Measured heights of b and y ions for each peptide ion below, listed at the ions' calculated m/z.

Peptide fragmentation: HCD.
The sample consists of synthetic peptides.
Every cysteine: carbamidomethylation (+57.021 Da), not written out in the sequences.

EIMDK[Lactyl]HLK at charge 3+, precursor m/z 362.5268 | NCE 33
mz[712.399]=100 = y5
mz[147.113]=97 = y1
mz[397.256]=65 = y3
mz[260.197]=60 = y2
mz[597.372]=48 = y4
mz[356.703]=33 = y5^2
mz[299.190]=25 = y4^2
mz[422.223]=18 = y6^2
mz[843.439]=8 = y6
mz[243.134]=3 = b2

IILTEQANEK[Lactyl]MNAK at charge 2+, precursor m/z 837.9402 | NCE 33
mz[227.175]=100 = b2
mz[1335.621]=41 = y11
mz[977.472]=40 = y8
mz[663.349]=32 = y5
mz[906.435]=29 = y7
mz[1105.531]=26 = y9
mz[1234.573]=26 = y10
mz[1448.705]=22 = y12
mz[463.233]=22 = y4
mz[332.193]=17 = y3
mz[792.392]=12 = y6
mz[147.113]=12 = y1
mz[340.259]=11 = b3
mz[218.150]=11 = y2
mz[441.307]=9 = b4

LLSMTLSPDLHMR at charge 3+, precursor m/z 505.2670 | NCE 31
mz[768.382]=100 = y6
mz[855.414]=97 = y7
mz[227.175]=51 = b2
mz[384.695]=50 = y6^2
mz[556.302]=37 = y4
mz[175.119]=32 = y1
mz[968.498]=28 = y8
mz[428.211]=25 = y7^2
mz[1069.546]=24 = y9
mz[314.207]=18 = b3
mz[443.218]=18 = y3
mz[306.159]=15 = y2
mz[535.277]=14 = y9^2
mz[278.655]=11 = y4^2
mz[600.797]=9 = y10^2
mz[336.168]=8 = y5^2
mz[671.329]=8 = y5
mz[484.753]=6 = y8^2
mz[644.313]=4 = y11^2
mz[546.296]=3 = b5
mz[700.855]=2 = y12^2
mz[1200.586]=1 = y10
mz[604.821]=1 = b11^2
mz[746.412]=1 = b7

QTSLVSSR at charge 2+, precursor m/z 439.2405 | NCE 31
mz[430.230]=100 = b4
mz[349.183]=68 = y3
mz[448.251]=61 = y4
mz[648.367]=51 = y6
mz[561.336]=16 = y5
mz[175.119]=13 = y1
mz[749.415]=10 = y7
mz[230.114]=10 = b2
mz[262.151]=7 = y2
mz[281.171]=2 = y5^2
mz[317.146]=1 = b3
mz[324.687]=1 = y6^2
mz[224.629]=1 = y4^2
mz[616.330]=1 = b6
mz[703.362]=1 = b7
mz[375.211]=1 = y7^2
mz[529.298]=1 = b5

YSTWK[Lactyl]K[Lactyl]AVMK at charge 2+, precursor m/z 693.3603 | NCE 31
mz[147.113]=100 = y1
mz[848.491]=80 = y6
mz[278.153]=74 = y2
mz[648.375]=68 = y5
mz[1034.570]=37 = y7
mz[448.259]=36 = y4
mz[1135.618]=32 = y8
mz[517.789]=22 = y7^2
mz[251.103]=21 = b2
mz[377.222]=19 = y3
mz[1222.650]=17 = y9
mz[352.150]=10 = b3
mz[1108.567]=10 = b8
mz[568.313]=9 = y8^2
mz[738.346]=7 = b5
mz[424.749]=7 = y6^2
mz[611.829]=3 = y9^2
mz[554.787]=2 = b8^2
mz[1009.499]=1 = b7

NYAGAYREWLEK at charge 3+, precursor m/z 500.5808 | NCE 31
mz[611.814]=100 = y10^2
mz[576.296]=93 = y9^2
mz[147.113]=61 = y1
mz[276.155]=24 = y2
mz[693.346]=21 = y11^2
mz[512.267]=19 = y7^2
mz[278.114]=16 = b2
mz[547.785]=10 = y8^2
mz[389.239]=9 = y3
mz[349.151]=8 = b3
mz[430.735]=4 = y6^2
mz[575.319]=4 = y4
mz[556.251]=2 = b9^2
mz[704.361]=2 = y5
mz[1023.526]=1 = y7
mz[677.315]=1 = b11^2
mz[925.416]=1 = b8
mz[1111.496]=1 = b9
mz[1094.563]=1 = y8

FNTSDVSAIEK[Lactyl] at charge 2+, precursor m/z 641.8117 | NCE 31
mz[262.119]=100 = b2
mz[619.330]=88 = y5
mz[1021.505]=78 = y9
mz[920.457]=59 = y8
mz[833.425]=41 = y7
mz[1135.548]=22 = y10
mz[718.398]=19 = y6
mz[461.261]=19 = y3
mz[363.166]=18 = b3
mz[450.198]=10 = b4
mz[568.278]=9 = y10^2
mz[532.298]=9 = y4
mz[751.326]=4 = b7
mz[565.225]=2 = b5

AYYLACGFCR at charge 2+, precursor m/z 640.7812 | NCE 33
mz[770.307]=100 = y6
mz[883.391]=61 = y7
mz[235.108]=58 = b2
mz[699.270]=47 = y5
mz[1046.455]=43 = y8
mz[398.171]=24 = b3
mz[539.240]=21 = y4
mz[350.139]=16 = y5^2
mz[175.119]=14 = y1
mz[335.150]=4 = y2
mz[511.255]=3 = b4
mz[482.218]=2 = y3
mz[385.657]=1 = y6^2
mz[582.292]=1 = b5

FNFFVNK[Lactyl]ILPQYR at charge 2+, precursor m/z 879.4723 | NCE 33
mz[563.294]=100 = y4
mz[262.119]=62 = b2
mz[1103.621]=57 = y8
mz[676.378]=42 = y5
mz[789.462]=39 = y6
mz[1202.689]=38 = y9
mz[409.187]=36 = b3
mz[1349.758]=21 = y10
mz[989.578]=19 = y7
mz[175.119]=13 = y1
mz[1496.826]=8 = y11
mz[556.255]=5 = b4
mz[969.483]=4 = b7
mz[338.182]=4 = y2
mz[466.241]=3 = y3
mz[655.324]=3 = b5
mz[1082.567]=1 = b8